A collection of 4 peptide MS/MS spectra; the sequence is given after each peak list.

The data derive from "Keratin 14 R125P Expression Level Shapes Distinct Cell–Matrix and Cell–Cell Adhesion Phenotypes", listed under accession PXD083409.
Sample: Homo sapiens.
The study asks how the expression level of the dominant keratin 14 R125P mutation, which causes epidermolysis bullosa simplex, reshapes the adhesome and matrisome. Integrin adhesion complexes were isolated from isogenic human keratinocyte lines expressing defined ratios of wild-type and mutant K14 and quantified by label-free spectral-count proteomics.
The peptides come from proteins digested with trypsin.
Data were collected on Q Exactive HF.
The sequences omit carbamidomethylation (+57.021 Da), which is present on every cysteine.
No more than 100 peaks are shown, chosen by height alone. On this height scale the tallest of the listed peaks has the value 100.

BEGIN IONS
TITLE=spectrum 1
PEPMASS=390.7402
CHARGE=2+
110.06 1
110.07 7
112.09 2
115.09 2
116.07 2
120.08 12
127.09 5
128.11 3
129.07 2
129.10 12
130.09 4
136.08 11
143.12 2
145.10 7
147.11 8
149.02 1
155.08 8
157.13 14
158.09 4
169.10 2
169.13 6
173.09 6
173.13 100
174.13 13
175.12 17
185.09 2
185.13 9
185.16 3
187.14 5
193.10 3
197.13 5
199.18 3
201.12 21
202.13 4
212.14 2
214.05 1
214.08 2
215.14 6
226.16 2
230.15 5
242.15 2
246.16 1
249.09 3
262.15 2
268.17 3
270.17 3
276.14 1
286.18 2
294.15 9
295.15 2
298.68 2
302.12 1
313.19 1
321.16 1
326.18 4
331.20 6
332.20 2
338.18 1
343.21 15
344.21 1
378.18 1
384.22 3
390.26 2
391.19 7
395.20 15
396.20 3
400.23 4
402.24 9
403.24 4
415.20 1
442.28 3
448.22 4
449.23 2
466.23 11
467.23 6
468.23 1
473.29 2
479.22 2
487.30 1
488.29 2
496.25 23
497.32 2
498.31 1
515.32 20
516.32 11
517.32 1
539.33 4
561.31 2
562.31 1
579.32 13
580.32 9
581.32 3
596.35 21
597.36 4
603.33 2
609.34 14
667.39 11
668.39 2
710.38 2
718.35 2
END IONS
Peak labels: 175.12 y1 | 246.16 y2 | 343.21 y3 | 442.28 y4 | 539.33 y5 | 270.17 y5^2 | 596.35 y6 | 298.68 y6^2 | 667.39 y7 | 185.13 b2 | 242.15 b3 | 158.09 y1-NH3 | 326.18 y3-NH3 | 157.13 a2 | 268.17 int(VPA) | 112.09 imm R-NH3 | 344.21 y3 isotope | 597.36 y6 isotope | 668.39 y7 isotope
Top candidate: LAGPVPAR 0.99

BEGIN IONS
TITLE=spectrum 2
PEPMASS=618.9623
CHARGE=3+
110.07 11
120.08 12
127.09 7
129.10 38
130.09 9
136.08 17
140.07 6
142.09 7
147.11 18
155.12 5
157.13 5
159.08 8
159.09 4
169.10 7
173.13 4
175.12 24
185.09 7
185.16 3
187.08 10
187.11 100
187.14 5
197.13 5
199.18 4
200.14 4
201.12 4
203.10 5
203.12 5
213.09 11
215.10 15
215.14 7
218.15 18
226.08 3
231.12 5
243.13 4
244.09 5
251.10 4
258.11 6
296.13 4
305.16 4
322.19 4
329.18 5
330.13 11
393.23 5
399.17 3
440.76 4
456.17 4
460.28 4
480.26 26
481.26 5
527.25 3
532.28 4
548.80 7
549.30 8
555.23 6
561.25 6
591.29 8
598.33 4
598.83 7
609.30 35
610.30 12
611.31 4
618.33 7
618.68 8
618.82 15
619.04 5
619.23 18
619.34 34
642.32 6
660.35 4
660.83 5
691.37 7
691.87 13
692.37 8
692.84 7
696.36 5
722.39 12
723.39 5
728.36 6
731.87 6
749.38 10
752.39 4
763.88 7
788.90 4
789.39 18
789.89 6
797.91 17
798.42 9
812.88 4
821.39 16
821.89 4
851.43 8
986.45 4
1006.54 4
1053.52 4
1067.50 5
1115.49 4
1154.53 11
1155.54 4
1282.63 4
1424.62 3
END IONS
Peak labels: 175.12 y1 | 322.19 y2 | 393.23 y3 | 480.26 y4 | 609.30 y5 | 722.39 y6 | 851.43 y7 | 1067.50 y9 | 1154.53 y10 | 1282.63 y11 | 305.16 y2-NH3 | 591.29 y5-H2O | 213.09 b2-H2O | 456.17 b4-H2O | 555.23 b5-H2O | 986.45 b9-H2O | 1115.49 b10-H2O | 203.10 a2 | 120.08 imm F | 481.26 y4 isotope | 610.30 y5 isotope | 611.31 y5 2nd isotope | 723.39 y6 isotope | 1155.54 y10 isotope
Top candidate: ETENVKSSEEIESAFR 0.99

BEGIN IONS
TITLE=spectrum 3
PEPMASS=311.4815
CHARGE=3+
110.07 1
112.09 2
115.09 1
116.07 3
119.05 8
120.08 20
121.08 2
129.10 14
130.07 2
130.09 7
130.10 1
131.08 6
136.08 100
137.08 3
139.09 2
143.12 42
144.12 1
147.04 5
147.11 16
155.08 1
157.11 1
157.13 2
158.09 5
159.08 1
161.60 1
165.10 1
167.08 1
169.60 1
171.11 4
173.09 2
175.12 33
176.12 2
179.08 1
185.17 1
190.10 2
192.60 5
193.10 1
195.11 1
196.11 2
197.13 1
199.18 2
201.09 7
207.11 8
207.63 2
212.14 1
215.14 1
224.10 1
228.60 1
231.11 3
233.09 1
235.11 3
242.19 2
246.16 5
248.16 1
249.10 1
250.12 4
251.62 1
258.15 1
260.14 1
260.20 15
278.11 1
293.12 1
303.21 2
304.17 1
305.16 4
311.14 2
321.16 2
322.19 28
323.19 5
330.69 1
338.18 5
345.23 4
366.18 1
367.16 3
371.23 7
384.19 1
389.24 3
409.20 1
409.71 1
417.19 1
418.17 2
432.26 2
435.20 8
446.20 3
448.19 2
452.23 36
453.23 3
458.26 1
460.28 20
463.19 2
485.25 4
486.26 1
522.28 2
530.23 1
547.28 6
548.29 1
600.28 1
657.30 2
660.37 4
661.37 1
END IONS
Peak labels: 175.12 y1 | 322.19 y2 | 161.60 y2^2 | 485.25 y3 | 600.28 y4 | 657.30 y5 | 167.08 b3^2 | 448.19 b4 | 157.11 y1-H2O | 158.09 y1-NH3 | 212.14 b2-CH4SO | 384.19 b4-CH4SO | 305.16 a3 | 112.09 imm R-NH3 | 120.08 imm F | 136.08 imm Y | 121.08 imm F isotope | 137.08 imm Y isotope | 176.12 y1 isotope | 323.19 y2 isotope | 486.26 y3 isotope
Top candidate: M(ox)KGDYFR 0.99

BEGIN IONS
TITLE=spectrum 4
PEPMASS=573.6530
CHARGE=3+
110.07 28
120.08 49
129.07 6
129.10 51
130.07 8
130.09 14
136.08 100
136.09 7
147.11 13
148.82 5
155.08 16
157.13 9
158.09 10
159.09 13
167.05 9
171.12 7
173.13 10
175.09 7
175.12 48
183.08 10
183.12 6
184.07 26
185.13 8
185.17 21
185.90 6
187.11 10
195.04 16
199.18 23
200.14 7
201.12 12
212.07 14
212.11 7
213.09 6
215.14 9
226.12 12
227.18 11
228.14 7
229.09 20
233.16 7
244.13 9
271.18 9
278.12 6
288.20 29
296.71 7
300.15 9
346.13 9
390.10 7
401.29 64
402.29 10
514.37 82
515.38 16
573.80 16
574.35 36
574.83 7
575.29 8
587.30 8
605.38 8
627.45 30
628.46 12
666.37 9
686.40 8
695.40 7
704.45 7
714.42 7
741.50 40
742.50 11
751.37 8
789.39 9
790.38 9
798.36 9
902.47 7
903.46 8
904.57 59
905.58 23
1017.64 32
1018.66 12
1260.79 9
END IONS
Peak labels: 175.12 y1 | 288.20 y2 | 401.29 y3 | 514.37 y4 | 627.45 y5 | 741.50 y6 | 904.57 y7 | 1017.64 y8 | 1260.79 y10 | 695.40 y11^2 | 229.09 b2 | 158.09 y1-NH3 | 271.18 y2-NH3 | 686.40 y11-H2O^2 | 212.07 b2-NH3 | 798.36 b7-NH3 | 199.18 int(LL-CO) | 200.14 int(NL-CO) | 227.18 int(LL) | 228.14 int(NL) | 244.13 int(DK) | 278.12 int(YN) | 136.08 imm Y | 402.29 y3 isotope | 515.38 y4 isotope | 628.46 y5 isotope | 742.50 y6 isotope | 905.58 y7 isotope
Top candidate: NNTEDKLYNLLLLR 0.99